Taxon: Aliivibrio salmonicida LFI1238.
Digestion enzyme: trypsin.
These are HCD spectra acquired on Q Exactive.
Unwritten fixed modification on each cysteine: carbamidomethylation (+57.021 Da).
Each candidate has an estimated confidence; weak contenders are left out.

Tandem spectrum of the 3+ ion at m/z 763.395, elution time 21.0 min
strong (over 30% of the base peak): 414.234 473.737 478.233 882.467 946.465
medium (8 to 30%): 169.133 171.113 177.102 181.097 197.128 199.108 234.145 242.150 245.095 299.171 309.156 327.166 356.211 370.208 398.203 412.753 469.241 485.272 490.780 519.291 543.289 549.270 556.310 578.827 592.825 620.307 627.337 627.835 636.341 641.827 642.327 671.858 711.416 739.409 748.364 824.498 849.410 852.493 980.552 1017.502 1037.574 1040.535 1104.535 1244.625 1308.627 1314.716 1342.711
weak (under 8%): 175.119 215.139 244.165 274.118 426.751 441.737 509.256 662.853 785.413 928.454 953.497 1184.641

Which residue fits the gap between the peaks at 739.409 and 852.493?
The step is 113.084; leucine or isoleucine (L/I) has residue mass 113.084 and matches it.

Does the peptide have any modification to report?
Yes; oxidation on M19.

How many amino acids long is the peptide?
21 residues long.

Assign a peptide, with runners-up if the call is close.
1. KREEPVLQGFSAPTQAAPM[Oxidation]SK: secure, 99%

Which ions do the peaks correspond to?
PV-28 internal = 169.13, PT-28 internal = 171.11, PT-18 internal = 181.10, PV internal = 197.13, PT internal = 199.11, y2 = 234.15, LQ internal = 242.15, PM[Oxidation] internal = 245.10, LQG internal = 299.17, PTQ-18 internal = 309.16, PTQ internal = 327.17, b6^2+ = 370.21, APTQ internal = 398.20, y4-64 = 414.23, b7^2+ = 426.75, y9-64^2+ = 441.74, PTQAA internal = 469.24, y9^2+ = 473.74, y4 = 478.23, y5-64 = 485.27, b8^2+ = 490.78, y10^2+ = 509.26, b9^2+ = 519.29, b4 = 543.29, y5 = 549.27, y6-64 = 556.31, b10^2+ = 592.83, y6 = 620.31, b11-18^2+ = 627.34, b11-18^2+ M+1 = 627.84, b11^2+ = 636.34, b12-18^2+ = 662.85, b12^2+ = 671.86, a6 = 711.42, b6 = 739.41, y7 = 748.36, y8-64 = 785.41, a7 = 824.50, y8 = 849.41, b7 = 852.49, y9-64 = 882.47, y9-18 = 928.45, y9 = 946.47, b8 = 980.55, y10 = 1017.50, b9 = 1037.57, y11-64 = 1040.54, y11 = 1104.54, b10 = 1184.64, y13-64 = 1244.63, y13 = 1308.63, a12 = 1314.72, b12 = 1342.71